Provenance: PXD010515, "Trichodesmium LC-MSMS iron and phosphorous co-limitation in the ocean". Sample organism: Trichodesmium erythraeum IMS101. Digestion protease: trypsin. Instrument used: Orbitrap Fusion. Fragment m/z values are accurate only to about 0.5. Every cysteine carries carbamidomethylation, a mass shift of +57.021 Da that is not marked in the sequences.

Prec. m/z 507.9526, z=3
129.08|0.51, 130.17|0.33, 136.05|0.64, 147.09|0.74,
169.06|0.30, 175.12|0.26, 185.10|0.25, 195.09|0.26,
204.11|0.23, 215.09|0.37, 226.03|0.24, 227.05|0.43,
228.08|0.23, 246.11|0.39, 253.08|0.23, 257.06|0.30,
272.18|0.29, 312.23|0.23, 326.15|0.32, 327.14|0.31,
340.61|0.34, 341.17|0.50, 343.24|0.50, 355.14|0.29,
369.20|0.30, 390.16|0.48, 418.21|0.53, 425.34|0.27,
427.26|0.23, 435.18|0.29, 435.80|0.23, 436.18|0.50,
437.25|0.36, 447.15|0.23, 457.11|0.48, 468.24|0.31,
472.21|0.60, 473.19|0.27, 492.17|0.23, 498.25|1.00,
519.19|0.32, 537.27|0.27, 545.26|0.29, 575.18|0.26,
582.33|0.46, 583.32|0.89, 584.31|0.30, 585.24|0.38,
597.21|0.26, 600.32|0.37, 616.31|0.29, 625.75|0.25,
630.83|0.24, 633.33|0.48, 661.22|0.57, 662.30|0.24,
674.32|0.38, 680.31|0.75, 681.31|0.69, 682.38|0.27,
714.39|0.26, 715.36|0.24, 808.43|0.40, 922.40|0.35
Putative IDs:
#1 RVLEYFNKPEVK, probability 0.99
Mods: none; Error: +0.6 ppm; Matched intensity: 30%; Backbone bonds with an ion: 8 of 11; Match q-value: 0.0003; Protein: NYN domain-containing protein (Tery_4322, Q10WQ8); Protein's organism: Trichodesmium erythraeum; Neutral mass: 1520.836 Da
Fragment annotation: {"147.09": "y1", "246.11": "y2", "472.21": "y4", "600.32": "y5", "714.39": "y6", "369.20": "b3", "185.10": "b3^2+", "498.25": "b4", "661.22": "b5", "808.43": "b6", "922.40": "b7", "341.17": "a3", "129.08": "a1 or y1-H2O", "136.05": "imm. Y", "662.30": "b5 iso1"}